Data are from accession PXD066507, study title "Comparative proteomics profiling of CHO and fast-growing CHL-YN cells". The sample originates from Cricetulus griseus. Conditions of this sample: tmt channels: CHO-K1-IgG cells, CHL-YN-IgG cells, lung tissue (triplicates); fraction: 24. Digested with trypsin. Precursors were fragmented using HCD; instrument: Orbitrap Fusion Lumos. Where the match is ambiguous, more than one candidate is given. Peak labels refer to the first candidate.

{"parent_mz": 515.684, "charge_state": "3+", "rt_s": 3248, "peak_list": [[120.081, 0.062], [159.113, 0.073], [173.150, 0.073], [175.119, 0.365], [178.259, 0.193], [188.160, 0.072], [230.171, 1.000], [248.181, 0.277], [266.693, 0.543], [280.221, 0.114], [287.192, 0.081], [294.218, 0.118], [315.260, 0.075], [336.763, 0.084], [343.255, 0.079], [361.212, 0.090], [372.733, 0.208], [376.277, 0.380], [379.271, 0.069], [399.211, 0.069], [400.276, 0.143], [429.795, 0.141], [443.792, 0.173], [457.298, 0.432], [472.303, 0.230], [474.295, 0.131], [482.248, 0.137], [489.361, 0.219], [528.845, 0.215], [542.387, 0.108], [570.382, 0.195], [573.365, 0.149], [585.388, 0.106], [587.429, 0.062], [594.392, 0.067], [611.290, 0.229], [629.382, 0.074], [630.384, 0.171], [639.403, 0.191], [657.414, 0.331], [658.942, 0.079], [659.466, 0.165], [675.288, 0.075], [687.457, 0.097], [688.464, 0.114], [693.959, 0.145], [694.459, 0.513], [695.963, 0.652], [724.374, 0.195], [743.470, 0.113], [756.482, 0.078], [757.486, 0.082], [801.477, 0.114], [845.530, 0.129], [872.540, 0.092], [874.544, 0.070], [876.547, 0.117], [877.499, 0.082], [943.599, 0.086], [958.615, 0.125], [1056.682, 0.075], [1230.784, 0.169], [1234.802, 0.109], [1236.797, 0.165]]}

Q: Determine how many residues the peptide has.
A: Residue count: 8.

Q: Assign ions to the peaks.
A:
intact tag 230.171
b(1)(2+) 294.218
y(1) 376.277
b(3)(2+) 379.271
b(4)(2+) 443.792
b(5)(2+) 472.303
y(2) 489.361
b(6)(2+) 528.845
b(7)(2+) 585.388
b(1) 587.429
y(4) 659.466
y(6) 845.530
b(5) 943.599
y(7) 958.615
b(6) 1056.682

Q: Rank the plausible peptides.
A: [+229.1629]-K[+229.1629]LGEGLLK[+229.1629]
ID confidence: 0.99

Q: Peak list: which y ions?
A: y1, y2, y4, y6 and y7.

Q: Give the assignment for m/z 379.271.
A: The ion b(3)(2+) gives the peak at m/z 379.271; it corresponds to the first 3 residues (KLG), charge 2+.